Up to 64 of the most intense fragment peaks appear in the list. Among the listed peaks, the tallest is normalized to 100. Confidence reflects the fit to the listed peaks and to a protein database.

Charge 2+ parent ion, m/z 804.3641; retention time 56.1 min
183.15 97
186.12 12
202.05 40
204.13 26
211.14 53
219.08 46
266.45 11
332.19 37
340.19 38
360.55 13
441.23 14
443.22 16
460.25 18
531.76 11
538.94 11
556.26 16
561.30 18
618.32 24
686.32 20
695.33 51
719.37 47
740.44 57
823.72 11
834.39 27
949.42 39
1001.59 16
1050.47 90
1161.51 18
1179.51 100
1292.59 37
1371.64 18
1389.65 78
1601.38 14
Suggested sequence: AM[Oxidation]PLETDDTGTQGAGK [0.99]
Theoretical neutral mass: 1606.7145 Da
Precursor mass error: -0.5 ppm
Bond coverage: 12 of 15
Source protein: Transporter (CT1745, Q8KBP0)
Species: Chlorobaculum tepidum
Precursor neutral mass: 1606.714 Da
Order taken from the database: A1-M2, G13-A14, G15-K16
Peak annotations:
* 1179.51 = y12
* 183.15 = int PL-CO
* 1050.47 = y11
* 1389.65 = y14
* 211.14 = int PL
* 695.33 = y14++
* 719.37 = y8
* 219.08 = b2
* 949.42 = y10
* 340.19 = int PLE
* 1292.59 = y13
* 332.19 = y4
* 834.39 = y9
* 204.13 = y2
* 618.32 = y7
* 686.32 = y14-H2O++
* 561.30 = y6
* 1371.64 = y14-H2O
* 1161.51 = y12-H2O
* 460.25 = y5
* 443.22 = y5-NH3
* 556.26 = int PLETD
* 441.23 = int PLET
* 186.12 = y2-H2O

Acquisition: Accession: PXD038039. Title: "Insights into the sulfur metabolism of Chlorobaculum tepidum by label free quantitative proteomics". Sample: Chlorobaculum tepidum TLS. Recorded for this sample: material: whole cell lysate; time: 40 hours post incubation. The digestion used trypsin. Frag. method: HCD.